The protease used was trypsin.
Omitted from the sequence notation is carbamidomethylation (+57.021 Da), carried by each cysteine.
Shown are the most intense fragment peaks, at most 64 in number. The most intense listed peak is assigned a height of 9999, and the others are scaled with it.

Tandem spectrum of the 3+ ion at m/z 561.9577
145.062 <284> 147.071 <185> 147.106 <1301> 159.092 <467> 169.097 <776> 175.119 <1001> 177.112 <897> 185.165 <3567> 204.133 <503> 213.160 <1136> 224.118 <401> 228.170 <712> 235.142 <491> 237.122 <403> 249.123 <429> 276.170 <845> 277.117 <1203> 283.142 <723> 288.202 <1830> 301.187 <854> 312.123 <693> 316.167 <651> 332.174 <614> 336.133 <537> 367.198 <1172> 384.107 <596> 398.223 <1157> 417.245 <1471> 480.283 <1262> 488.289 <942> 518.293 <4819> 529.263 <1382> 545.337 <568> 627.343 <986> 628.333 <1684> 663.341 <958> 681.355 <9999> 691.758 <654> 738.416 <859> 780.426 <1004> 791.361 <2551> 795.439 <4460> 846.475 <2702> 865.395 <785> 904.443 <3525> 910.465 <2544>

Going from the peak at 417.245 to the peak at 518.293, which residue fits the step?
The spacing comes out at 101.048. That corresponds to threonine (T), residue mass 101.048.

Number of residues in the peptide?
The peptide has 14 residues.

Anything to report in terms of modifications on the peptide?
Modifications to report: none.

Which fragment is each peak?
y1 175.119
LV-CO internal 185.165
LV internal 213.160
VK internal 228.170
a2 249.123
b2 277.117
y2 288.202
y5-H2O²⁺ 332.174
y3 417.245
y4 518.293
y5-H2O 663.341
y5 681.355
y6 780.426
b7 791.361
b8 904.443

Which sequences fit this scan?
1. FEVKGDDLVYTELR | very high, 99%

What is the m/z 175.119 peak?
m/z 175.119 is identified as y1, representing the last residue (R), charge 1+.

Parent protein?
Expressed protein (At2g36930, Q9SJL4), residues 24 to 37; number of other genes with the same peptide: 3.